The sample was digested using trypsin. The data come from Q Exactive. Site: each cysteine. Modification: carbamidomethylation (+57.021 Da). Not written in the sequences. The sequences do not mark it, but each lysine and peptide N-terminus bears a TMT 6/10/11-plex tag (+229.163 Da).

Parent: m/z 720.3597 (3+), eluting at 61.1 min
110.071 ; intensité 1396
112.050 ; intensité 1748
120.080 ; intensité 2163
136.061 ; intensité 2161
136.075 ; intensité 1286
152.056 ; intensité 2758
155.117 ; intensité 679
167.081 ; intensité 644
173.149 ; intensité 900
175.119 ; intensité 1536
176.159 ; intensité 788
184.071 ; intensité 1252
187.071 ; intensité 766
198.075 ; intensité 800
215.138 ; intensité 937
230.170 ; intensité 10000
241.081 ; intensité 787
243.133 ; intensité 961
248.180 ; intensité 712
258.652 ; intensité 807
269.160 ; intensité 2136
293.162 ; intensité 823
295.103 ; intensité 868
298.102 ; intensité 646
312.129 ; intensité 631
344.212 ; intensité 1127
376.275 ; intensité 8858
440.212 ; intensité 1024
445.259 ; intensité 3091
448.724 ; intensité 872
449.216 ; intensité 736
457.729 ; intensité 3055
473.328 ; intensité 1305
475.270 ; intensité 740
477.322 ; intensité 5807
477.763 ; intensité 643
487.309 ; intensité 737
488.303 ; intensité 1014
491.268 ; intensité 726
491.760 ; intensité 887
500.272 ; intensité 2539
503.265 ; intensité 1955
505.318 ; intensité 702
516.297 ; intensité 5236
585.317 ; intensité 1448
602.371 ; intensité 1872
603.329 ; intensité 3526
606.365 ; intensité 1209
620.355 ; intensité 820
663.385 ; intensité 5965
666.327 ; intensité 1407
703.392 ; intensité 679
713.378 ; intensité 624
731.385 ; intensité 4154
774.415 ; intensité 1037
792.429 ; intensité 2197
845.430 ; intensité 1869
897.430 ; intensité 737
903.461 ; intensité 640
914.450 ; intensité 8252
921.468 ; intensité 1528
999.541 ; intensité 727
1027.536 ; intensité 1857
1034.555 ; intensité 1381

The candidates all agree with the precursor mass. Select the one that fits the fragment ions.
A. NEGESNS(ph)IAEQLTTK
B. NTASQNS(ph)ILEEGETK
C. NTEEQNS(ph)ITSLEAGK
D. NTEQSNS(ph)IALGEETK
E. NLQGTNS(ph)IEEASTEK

The answer is B.

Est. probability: 99%
Fragment annotation: 187.071 (int(EG)), 215.138 (int(LE-CO)), 230.170 (whole tag), 243.133 (int(LE)), 344.212 (b1+), 376.275 (y1+), 445.259 (b2+), 477.322 (y2+), 488.303 (a3+), 516.297 (b3+), 585.317 (b4-H2O+), 603.329 (b4+), 606.365 (y3+), 663.385 (y4+), 703.392 (a5+), 713.378 (b5-H2O+), 731.385 (b5+), 774.415 (y5-H2O+), 792.429 (y5+), 845.430 (b6+), 903.461 (y6-H2O+), 914.450 (b7-H3PO4+), 921.468 (y6+), 1027.536 (b8-H3PO4+), 1034.555 (y7+)